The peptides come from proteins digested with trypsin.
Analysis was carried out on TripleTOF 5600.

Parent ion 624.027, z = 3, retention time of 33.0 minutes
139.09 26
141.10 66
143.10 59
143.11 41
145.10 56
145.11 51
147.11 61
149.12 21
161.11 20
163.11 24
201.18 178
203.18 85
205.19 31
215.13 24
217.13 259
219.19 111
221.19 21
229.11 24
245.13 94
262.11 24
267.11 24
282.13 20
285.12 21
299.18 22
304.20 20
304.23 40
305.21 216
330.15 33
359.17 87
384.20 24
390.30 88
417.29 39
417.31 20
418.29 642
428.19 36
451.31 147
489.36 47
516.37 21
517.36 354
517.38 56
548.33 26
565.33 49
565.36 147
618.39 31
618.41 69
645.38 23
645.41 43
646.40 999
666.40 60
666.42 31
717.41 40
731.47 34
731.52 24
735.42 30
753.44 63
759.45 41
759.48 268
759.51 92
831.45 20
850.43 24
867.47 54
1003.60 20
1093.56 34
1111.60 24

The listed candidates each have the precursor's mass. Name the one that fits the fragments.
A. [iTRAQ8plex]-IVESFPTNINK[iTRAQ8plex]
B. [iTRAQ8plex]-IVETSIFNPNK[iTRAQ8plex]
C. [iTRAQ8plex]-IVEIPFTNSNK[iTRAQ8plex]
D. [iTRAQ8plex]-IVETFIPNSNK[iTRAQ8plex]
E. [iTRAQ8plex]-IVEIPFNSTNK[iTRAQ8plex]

The answer is [iTRAQ8plex]-IVEIPFNSTNK[iTRAQ8plex], option E.

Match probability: 99%
Ions assigned:
229.11	internal VE
262.11	internal FN
305.21	tag ion
390.30	a1
418.29	b1
451.31	y1
489.36	a2
517.36	b2
548.33	y2-NH3
565.36	y2
618.41	a3
646.40	b3
666.42	y3
735.42	y4-H2O
753.44	y4
759.48	b4
867.47	y5
1003.60	b6
1111.60	y7